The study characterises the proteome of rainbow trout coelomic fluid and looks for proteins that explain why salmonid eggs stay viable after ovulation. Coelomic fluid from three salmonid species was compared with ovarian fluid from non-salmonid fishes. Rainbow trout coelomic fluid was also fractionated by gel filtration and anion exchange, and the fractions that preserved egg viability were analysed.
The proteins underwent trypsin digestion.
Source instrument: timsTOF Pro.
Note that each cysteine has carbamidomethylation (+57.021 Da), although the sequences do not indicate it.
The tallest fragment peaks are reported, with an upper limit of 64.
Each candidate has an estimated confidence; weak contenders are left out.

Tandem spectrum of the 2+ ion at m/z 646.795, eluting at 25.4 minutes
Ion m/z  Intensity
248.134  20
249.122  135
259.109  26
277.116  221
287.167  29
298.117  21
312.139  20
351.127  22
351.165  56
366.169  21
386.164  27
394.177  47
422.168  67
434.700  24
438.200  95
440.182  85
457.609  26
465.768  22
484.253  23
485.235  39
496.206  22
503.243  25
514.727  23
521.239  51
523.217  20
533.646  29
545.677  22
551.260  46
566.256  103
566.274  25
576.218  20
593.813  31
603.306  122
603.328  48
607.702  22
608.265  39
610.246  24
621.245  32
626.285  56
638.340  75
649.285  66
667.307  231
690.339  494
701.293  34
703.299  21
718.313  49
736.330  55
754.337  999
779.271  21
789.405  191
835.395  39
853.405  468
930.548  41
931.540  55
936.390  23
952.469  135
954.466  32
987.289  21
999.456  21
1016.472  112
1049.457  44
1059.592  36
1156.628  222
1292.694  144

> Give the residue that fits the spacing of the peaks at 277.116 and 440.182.
Observed difference: 163.066. Matching residue: tyrosine (Y). Residue mass: 163.063.

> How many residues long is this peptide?
11 amino acid residues.

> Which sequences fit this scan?
EFYVSTQSM[+15.9949]GK (near certain, 99%)

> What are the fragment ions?
249.122 (a(2)), 259.109 (b(2)-H2O), 277.116 (b(2)), 351.165 (y(3)), 422.168 (b(3)-H2O), 438.200 (y(4)), 440.182 (b(3)), 521.239 (b(4)-H2O), 566.256 (y(5)), 603.306 (y(6)-CH4SO), 608.265 (b(5)-H2O), 626.285 (b(5)), 649.285 (y(6)-H2O), 667.307 (y(6)), 690.339 (y(7)-CH4SO), 736.330 (y(7)-H2O), 754.337 (y(7)), 789.405 (y(8)-CH4SO), 835.395 (y(8)-H2O), 853.405 (y(8)), 952.469 (y(9)-CH4SO), 999.456 (y(9)-NH3), 1016.472 (y(9))

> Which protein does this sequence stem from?
Cadherin-1 (LOC110506405, A0A8C7TU78, Oncorhynchus mykiss), residues 98 to 108; the same sequence is also encoded elsewhere (other genes: 3).

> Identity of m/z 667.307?
m/z 667.307 is labelled y(6), which refers to the last 6 residues (TQSMGK), charge 1+.

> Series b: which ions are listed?
b2, b3 and b5.